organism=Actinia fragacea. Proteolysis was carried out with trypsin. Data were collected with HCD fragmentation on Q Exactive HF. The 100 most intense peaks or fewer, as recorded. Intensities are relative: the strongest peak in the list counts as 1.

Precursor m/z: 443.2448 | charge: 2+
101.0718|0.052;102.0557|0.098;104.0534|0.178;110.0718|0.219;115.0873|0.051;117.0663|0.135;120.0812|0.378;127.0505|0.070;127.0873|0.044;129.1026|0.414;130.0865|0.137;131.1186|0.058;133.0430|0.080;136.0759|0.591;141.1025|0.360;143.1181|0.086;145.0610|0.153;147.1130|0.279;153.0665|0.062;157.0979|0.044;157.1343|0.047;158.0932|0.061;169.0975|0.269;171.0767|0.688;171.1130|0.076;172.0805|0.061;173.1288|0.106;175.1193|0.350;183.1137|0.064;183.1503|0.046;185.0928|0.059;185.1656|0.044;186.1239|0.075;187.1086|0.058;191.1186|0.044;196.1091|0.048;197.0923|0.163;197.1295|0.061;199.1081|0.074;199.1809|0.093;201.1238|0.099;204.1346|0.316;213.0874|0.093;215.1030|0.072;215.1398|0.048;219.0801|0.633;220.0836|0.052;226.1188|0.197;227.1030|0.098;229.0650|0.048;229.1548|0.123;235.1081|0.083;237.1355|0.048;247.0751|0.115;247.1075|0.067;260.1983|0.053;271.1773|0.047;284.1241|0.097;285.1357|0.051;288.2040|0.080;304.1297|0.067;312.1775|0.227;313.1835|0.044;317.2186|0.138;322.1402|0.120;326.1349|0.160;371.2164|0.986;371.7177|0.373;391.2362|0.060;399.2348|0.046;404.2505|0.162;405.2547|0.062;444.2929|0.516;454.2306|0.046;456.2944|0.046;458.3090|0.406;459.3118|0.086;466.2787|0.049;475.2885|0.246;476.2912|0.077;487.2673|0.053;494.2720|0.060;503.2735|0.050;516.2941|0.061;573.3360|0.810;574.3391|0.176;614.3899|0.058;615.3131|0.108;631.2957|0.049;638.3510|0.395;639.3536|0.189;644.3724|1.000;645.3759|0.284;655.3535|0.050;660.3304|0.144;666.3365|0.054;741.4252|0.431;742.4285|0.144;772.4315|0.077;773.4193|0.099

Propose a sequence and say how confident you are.
GSPADGLLR, almost certain, 99%

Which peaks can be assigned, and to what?
175.1193 y1, 288.2040 y2, 458.3090 y4, 573.3360 y5, 644.3724 y6, 741.4252 y7, 371.2164 y7^2+, 145.0610 b2, 158.0932 y1-NH3, 271.1773 y2-NH3, 127.0505 b2-H2O, 117.0663 a2, 284.1241 internal PAD, 454.2306 internal PADGL, 371.7177 y7^2+ iso1, 459.3118 y4 iso1, 574.3391 y5 iso1, 645.3759 y6 iso1, 742.4285 y7 iso1
Another precursor seems to contribute: DMYASLGK, charge 2, m/z 442.71; its peaks: 147.1130 y1, 204.1346 y2, 247.0751 b2, 317.2186 y3, 404.2505 y4, 475.2885 y5, 638.3510 y6